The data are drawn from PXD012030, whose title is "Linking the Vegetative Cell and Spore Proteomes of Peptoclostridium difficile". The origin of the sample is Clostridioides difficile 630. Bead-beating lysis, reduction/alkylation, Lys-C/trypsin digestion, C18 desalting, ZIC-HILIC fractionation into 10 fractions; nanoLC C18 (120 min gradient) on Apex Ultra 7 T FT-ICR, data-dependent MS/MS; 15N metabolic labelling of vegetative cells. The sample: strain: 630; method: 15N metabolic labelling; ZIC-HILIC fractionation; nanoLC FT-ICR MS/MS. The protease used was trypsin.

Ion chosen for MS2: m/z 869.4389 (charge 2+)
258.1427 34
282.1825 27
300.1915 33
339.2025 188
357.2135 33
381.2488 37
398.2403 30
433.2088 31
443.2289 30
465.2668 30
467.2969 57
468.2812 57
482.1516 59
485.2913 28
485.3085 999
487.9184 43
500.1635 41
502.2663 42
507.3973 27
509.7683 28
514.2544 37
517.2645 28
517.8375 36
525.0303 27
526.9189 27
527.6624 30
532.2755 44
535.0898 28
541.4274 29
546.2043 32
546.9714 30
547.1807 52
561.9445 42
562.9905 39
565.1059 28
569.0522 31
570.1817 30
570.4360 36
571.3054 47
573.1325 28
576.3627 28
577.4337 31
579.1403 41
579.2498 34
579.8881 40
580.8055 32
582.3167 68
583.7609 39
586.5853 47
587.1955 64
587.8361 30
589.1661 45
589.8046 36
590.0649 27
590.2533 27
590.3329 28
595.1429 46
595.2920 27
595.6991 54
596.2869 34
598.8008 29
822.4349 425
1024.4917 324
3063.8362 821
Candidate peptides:
#1 SIVVEGESDSSYPLQK, strong
Modifications: none
Molecular formula: C75H120N18O29
Monoisotopic mass: 1736.8469 Da
Share of listed intensity explained: 45%
Cleavages seen: 4 of 15
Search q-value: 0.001
Source protein: Asparagine--tRNA ligase (asnC, Q185B5)
Location: 97-112
Measured neutral mass: 1736.863 Da
Peak annotations: {"y2-NH3": 258.1427, "b3-H2O": 282.1825, "b3": 300.1915, "internal PLQ": 339.2025, "b4-H2O": 381.2488, "y4-H2O": 467.2969, "y4-NH3": 468.2812, "y4": 485.3085, "internal YPLQ": 502.2663, "y7": 822.4349, "y9": 1024.4917}